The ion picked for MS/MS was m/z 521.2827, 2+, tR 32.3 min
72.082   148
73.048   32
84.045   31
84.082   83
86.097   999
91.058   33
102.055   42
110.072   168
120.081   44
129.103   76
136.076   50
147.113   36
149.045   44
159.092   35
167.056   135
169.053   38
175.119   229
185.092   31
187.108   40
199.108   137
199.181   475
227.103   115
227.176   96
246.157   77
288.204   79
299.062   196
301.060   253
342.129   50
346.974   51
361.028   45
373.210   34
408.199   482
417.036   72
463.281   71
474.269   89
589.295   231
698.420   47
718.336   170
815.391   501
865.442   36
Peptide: IIPEDAVER
Estimated probability: 99%
Also possible: none
Mods: none
Molecular formula: C45H76N12O16
Precursor error: +0.6 ppm
Matched intensity: 68%
Bond coverage: 5 of 8
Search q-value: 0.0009
Species: Paracoccus denitrificans
Order not fixed by the main ion series: A6-E8
Peak labels:
m/z 72.08: immonium V
m/z 84.05: immonium E-H2O
m/z 86.10: immonium L/I
m/z 102.06: immonium E
m/z 175.12: y1
m/z 199.11: int. PE-CO
m/z 199.18: a2
m/z 227.10: int. PE
m/z 227.18: b2
m/z 342.13: int. PED
m/z 408.20: y7²⁺
m/z 474.27: y4
m/z 589.30: y5
m/z 718.34: y6
m/z 815.39: y7

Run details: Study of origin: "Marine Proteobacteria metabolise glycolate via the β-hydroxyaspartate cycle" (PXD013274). The specimen is from Paracoccus denitrificans PD1222. Cleavage enzyme: trypsin. The mass spectrometer was Q Exactive.